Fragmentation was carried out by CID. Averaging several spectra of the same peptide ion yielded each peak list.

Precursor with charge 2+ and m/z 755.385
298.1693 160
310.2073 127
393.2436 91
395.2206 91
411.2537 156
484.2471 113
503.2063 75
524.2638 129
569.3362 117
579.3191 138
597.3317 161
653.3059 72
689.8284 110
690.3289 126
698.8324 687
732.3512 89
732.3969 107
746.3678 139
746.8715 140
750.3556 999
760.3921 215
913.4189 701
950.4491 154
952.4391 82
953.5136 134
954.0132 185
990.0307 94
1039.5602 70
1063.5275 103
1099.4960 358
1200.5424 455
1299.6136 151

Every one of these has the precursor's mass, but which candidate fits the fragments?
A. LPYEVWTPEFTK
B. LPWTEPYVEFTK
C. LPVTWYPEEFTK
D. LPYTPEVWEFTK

It is C, LPVTWYPEEFTK. Matched b and y fragment ions: 4 for A, 4 for B, 13 for C and 4 for D.

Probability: 99%
Assigned peaks:
395.2206 → y3 +FTK
524.2638 → y4 +E
653.3059 → y5 +E
750.3556 → y6 +P
913.4189 → y7 +Y
1099.4960 → y8 +W
1200.5424 → y9 +T
1299.6136 → y10 +V
698.8324 → y11^2 +P
310.2073 → b3 +LPV
411.2537 → b4 +T
597.3317 → b5 +W
760.3921 → b6 +Y
732.3512 → y6-18
689.8284 → y11-18^2
393.2436 → b4-18
579.3191 → b5-18
569.3362 → a5
732.3969 → a6
746.3678 → precursor-18^2
298.1693 → PVT internal
484.2471 → PVTW internal
503.2063 → PEEF internal
690.3289 → y11-18^2 isotope
746.8715 → precursor-18^2 isotope